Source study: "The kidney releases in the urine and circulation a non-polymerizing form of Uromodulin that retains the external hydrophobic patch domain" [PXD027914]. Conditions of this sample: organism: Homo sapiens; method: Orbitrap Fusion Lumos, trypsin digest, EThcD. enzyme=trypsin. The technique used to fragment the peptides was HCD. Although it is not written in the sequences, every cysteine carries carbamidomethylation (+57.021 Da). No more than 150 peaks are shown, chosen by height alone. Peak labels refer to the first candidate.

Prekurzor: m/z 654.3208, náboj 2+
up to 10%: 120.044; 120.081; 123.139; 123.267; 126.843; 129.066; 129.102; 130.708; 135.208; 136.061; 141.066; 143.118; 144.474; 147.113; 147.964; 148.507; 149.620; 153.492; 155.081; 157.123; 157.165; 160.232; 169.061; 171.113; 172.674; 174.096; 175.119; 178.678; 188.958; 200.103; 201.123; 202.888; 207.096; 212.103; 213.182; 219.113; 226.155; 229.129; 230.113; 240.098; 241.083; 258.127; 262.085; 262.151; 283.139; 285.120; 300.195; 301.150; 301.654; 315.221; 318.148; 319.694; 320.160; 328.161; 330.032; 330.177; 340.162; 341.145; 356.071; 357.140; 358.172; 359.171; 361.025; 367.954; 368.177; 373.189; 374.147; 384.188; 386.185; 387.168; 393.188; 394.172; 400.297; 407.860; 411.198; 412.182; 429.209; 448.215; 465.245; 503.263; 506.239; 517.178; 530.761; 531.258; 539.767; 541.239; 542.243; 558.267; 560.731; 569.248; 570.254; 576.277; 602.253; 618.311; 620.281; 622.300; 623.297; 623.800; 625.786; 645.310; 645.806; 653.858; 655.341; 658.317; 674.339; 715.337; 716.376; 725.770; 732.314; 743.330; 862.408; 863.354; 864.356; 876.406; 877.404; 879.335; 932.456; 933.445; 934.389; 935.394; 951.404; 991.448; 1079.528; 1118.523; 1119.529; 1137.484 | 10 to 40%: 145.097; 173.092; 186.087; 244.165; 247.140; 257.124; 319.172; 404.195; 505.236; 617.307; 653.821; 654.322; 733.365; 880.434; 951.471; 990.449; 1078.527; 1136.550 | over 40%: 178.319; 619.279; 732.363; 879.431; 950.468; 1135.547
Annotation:
- 175.119: y1
- 262.151: y2
- 319.172: y3
- 448.215: y4
- 505.236: y5
- 619.279: y6
- 732.363: y7
- 879.431: y8
- 950.468: y9
- 1078.527: y10
- 539.767: y10(2+)
- 1135.547: y11
- 173.092: b2
- 230.113: b3
- 358.172: b4
- 429.209: b5
- 576.277: b6
- 602.253: y6-NH3
- 715.337: y7-NH3
- 862.408: y8-NH3
- 932.456: y9-H2O
- 933.445: y9-NH3
- 530.761: y10-H2O(2+)
- 1118.523: y11-NH3
- 155.081: b2-H2O
- 212.103: b3-H2O
- 340.162: b4-H2O
- 341.145: b4-NH3
- 411.198: b5-H2O
- 412.182: b5-NH3
- 558.267: b6-H2O
- 145.097: a2
- 330.177: a4
- 645.310: precursor-H2O(2+)
- 654.322: precursor(2+)
- 129.066: int AG
- 186.087: int GQ
- 200.103: int QA
- 219.113: int AF
- 257.124: int AGQ
- 328.161: int AGQA
- 120.081: imm. F
- 174.096: b2 iso1
- 258.127: int AGQ iso1
- 506.239: y5 iso1
- 531.258: y10-H2O(2+) iso1
- 620.281: y6 iso1
- 645.806: precursor-H2O(2+) iso1
- 733.365: y7 iso1
- 880.434: y8 iso1
- 951.471: y9 iso1
- 1079.528: y10 iso1
- 1119.529: y11-NH3 iso1
- 1136.550: y11 iso1
Proposed peptide: TAGQAFLNGEGSR (0.99)
Modifications: none
Formula: C54H86N18O20
Precursor error: +0.4 ppm
Backbone bonds with an ion: 11 of 12
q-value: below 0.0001
Measured neutral mass: 1306.627 Da
Probably co-isolated: GIM(ox)NCVNVCPK/2 at m/z 654.30, with y1 147.113, b2 171.113, y2 244.165, b3 318.148, y3 404.195, y4 503.263, y5 617.307, y6 716.376, y7 876.406, y8 990.449, y9 1137.484